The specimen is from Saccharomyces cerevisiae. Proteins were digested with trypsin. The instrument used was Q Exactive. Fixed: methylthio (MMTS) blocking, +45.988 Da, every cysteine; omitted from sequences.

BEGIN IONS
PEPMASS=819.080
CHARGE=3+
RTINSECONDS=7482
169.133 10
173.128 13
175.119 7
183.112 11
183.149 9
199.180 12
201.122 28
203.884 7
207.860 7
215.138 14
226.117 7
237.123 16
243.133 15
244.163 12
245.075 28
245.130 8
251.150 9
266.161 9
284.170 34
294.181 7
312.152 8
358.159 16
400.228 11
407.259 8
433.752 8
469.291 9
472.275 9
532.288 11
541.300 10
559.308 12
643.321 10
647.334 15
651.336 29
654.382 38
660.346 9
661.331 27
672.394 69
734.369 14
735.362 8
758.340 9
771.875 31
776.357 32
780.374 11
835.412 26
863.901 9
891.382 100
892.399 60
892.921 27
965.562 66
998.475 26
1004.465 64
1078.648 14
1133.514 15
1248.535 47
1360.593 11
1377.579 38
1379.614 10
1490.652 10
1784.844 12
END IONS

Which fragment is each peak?
a2 173.128, b2-H2O 183.112, b2 201.122, int. LE-CO 215.138, int. LE 243.133, int. ED 245.075, y2-H2O 266.161, y2 284.170, int. PPV 294.181, b3-H2O 312.152, int. LED 358.159, b8++ 433.752, int. ETKL 472.275, y4 532.288, b5-H2O 541.300, b5 559.308, y5-H2O 643.321, int. PPVLED 651.336, b6-H2O 654.382, y5 661.331, b6 672.394, y6-H2O 758.340, y6 776.357, y7 891.382, b9 965.562, y8 1004.465, b10 1078.648, y9 1133.514, y10 1248.535, y11 1377.579, y12 1490.652

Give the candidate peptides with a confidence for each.
LSETKLPPVLEDEIDDETFHK
Estimated confidence: very strong
Could also be: nothing close

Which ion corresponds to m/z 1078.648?
The ion b10 gives the peak at m/z 1078.648; it corresponds to the first 10 residues (LSETKLPPVL), charge 1+.

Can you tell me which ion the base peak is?
The ion y7 accounts for m/z 891.382: the last 7 residues (DDETFHK), charge 1+.